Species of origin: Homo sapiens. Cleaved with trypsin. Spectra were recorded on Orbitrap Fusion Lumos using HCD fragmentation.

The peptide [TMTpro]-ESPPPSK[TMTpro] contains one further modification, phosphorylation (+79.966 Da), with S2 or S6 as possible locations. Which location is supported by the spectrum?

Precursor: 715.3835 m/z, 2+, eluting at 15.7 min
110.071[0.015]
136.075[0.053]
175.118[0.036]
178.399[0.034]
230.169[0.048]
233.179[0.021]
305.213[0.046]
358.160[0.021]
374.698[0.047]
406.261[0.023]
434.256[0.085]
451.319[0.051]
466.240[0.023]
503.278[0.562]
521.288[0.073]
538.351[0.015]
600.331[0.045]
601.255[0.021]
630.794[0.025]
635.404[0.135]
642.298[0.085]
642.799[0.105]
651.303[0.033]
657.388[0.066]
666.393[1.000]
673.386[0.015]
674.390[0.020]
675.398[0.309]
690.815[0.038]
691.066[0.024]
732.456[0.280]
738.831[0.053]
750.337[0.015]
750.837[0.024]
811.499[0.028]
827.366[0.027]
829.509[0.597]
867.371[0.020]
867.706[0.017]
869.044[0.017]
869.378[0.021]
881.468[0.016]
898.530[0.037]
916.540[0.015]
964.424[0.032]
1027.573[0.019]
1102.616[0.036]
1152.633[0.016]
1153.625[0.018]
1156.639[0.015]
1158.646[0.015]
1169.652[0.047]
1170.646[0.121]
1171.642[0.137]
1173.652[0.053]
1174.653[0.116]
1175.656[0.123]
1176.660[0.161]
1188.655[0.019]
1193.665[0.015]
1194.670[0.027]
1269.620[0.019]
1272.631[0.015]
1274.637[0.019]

S2 bears the modification, and the peptide is [TMTpro]-ES[Phospho]PPPSK[TMTpro]. The observation of y(3) at 635.404, y(4) at 732.456 and y(5) at 829.509 is consistent with S2 and inconsistent with S6.

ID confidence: confident
Matched peaks: 666.393 is precursor-H3PO4^2+, 829.509 is y(5), 503.278 is b(2)-H3PO4, 732.456 is y(4), 635.404 is y(3), 434.256 is b(1), 451.319 is y(1), 305.213 is cleaved tag, 600.331 is b(3)-H3PO4, 898.530 is y(6)-H3PO4, 811.499 is y(5)-H2O, 406.261 is a(1), 601.255 is b(2), 881.468 is b(6)-H3PO4, 538.351 is y(2)